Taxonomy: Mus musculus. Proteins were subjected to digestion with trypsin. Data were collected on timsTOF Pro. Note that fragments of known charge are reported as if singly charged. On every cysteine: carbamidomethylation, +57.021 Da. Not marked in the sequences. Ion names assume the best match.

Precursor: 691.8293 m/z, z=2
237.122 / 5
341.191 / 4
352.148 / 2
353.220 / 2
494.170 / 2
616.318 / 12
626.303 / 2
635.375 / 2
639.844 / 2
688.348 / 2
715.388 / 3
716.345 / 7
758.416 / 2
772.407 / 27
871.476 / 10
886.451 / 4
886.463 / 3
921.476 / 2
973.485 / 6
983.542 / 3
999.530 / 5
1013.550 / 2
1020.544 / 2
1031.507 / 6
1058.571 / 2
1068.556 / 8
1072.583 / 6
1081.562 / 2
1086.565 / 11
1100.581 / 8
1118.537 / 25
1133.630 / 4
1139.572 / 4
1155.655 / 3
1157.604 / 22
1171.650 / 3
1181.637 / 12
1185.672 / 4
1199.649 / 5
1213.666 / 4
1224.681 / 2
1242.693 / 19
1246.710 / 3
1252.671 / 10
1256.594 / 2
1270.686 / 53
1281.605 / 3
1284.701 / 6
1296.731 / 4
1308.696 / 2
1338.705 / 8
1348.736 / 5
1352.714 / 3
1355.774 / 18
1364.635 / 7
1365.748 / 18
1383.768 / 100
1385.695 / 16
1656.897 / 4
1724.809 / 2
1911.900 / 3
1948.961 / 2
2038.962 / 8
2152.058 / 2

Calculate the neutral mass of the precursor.
1381.644 Da; that is (m/z − 1.00728) times 2.

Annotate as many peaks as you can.
y3 +HGK 341.191, y5 +FQ 616.318, y6 +V 715.388, y7 +G 772.407, y8 +V 871.476, y9 +C 1031.507, y10 +S 1118.537, y11 +Y 1281.605, b3 +TYS 352.148, b4-H2O 494.170, a2 237.122

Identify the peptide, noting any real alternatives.
TYSCVGVFQHGK
Confidence: 99%
Alternatives: n/a

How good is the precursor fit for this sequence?
Calculation gives m/z 691.8297, hence an error of -0.6 ppm.

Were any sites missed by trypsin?
No missed cleavages.

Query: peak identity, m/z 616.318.
m/z 616.318, ion y5, the last 5 residues (FQHGK), charge 1+.